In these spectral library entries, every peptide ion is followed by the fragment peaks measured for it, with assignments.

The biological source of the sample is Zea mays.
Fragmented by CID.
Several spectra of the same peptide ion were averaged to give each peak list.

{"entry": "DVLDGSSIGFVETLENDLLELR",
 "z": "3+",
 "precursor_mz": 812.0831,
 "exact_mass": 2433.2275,
 "MZ": [215.10,216.10,217.09,271.17,286.13,288.20,289.20,312.15,318.18,327.16,328.18,329.11,330.16,341.10,343.16,347.11,356.17,359.11,387.15,399.22,415.18,417.24,433.21,442.19,443.21,444.22,459.28,473.21,500.23,501.27,530.33,536.28,545.29,567.27,573.24,587.26,638.27,643.41,652.31,656.28,674.29,702.28,717.07,722.38,735.08,741.37,758.43,759.38,769.37,826.38,844.39,872.47,973.44,983.50,984.50,991.46,996.53,997.51,1001.44,1001.52,1090.51,1114.60,1215.65,1344.69],
 "rel_int": [53.7,10.1,10.9,10.8,12.3,60.8,11.4,20.7,10.0,10.3,28.1,23.6,17.4,10.1,14.5,12.7,9.8,12.0,10.7,14.9,10.8,79.3,15.2,21.0,18.2,9.9,10.9,11.8,13.6,13.0,48.8,11.0,9.7,10.1,10.4,16.3,14.0,55.8,9.7,26.3,10.6,11.7,23.4,10.0,20.5,10.0,33.1,20.3,31.2,10.3,17.8,95.5,10.0,11.8,15.8,17.0,13.4,10.5,11.1,100.0,9.9,34.6,25.7,18.2],
 "label": ["b2","b2 isotope","","y2-NH3","LDG internal","y2","y2 isotope","VET-H2O internal","IGF internal","","b3","","VET internal","END-H2O internal","NDL internal","DGSS internal","","END internal","","y3-H2O","","y3","GFVE internal","","b4","","","ETLE internal","b5","y8++","y4","","","","","b6","","y5","","b7-H2O","b7","","","y12++","","","y6","","b8-H2O","b9-H2O","b9","y7","b10-H2O","y8-H2O","y8-NH3","b10","","","","y8","","y9","y10","y11"]}
Estimated probability: 99%